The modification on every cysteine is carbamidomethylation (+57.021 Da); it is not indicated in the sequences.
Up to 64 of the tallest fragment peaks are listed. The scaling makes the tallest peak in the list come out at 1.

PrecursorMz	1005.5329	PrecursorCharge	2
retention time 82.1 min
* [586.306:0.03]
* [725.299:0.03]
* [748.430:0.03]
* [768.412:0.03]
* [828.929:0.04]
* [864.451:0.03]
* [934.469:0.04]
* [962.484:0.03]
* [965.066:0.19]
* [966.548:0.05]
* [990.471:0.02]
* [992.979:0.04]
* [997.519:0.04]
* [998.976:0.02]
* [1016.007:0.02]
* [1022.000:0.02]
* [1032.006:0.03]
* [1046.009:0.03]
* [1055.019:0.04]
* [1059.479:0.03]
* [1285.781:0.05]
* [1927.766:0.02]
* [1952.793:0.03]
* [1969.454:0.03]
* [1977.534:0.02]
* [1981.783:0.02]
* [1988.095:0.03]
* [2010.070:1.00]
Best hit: SNFDFNPTLLLPIYVEK
ID confidence: uncertain
Other possibilities: -
Neutral mass: 2009.051 Da
What each peak is: 748.430 = y6, 1285.781 = y11, 725.299 = b6, 2010.070 = prec

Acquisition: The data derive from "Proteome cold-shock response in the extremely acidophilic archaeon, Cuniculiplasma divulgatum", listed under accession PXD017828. The sample originates from Cuniculiplasma divulgatum. The study asks how the acidophilic archaeon Cuniculiplasma divulgatum responds to a short cold shock. Triplicate exponential cultures grown at 37 °C were split; one half was placed at 0 °C for 3 h while the other half stayed at 37 °C, and intracellular proteomes were compared by label-free quantification. Sample details: strain: S5 (JCM 30642T); material: cells; medium: modified DSMZ medium 88. Digestion enzyme: trypsin.